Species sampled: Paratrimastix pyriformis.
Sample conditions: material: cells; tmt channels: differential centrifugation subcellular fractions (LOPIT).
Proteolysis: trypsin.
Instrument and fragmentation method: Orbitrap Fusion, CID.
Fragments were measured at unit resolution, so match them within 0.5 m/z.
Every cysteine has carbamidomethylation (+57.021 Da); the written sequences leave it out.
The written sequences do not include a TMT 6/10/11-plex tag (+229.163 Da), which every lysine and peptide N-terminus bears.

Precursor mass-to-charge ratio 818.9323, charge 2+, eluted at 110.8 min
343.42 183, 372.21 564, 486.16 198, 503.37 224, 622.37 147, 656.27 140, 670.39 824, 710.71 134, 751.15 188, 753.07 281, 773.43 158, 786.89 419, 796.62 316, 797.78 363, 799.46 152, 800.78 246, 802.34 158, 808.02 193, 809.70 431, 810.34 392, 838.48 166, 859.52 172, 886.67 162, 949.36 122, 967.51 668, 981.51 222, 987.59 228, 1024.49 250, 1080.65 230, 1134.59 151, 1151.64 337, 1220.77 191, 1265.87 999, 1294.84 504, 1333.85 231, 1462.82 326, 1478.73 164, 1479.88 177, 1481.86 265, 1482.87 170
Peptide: LCFTSEGPVLER [0.99]
Modified residues: only the fixed ones | Elemental formula: C69[13C]4H118N17[15N]O22S | Calculated mass: 1635.8493 Da | Precursor error: +0.4 ppm | Bond coverage: 10 of 11 | From protein: Uncharacterized protein (PAPYR_837, A0ABQ8UUL2) | Protein positions: 1541-1552 | Taxon: Paratrimastix pyriformis | Order not fixed by the main ion series: P8-V9
Interpreted peaks: 343.42 = b(1); 503.37 = b(2); 622.37 = a(3); 670.39 = y(6); 799.46 = y(7); 809.70 = parent-H2O^2; 838.48 = b(5); 886.67 = y(8); 967.51 = b(6); 987.59 = y(9); 1024.49 = b(7); 1134.59 = y(10); 1220.77 = b(9); 1294.84 = y(11); 1333.85 = b(10); 1462.82 = b(11)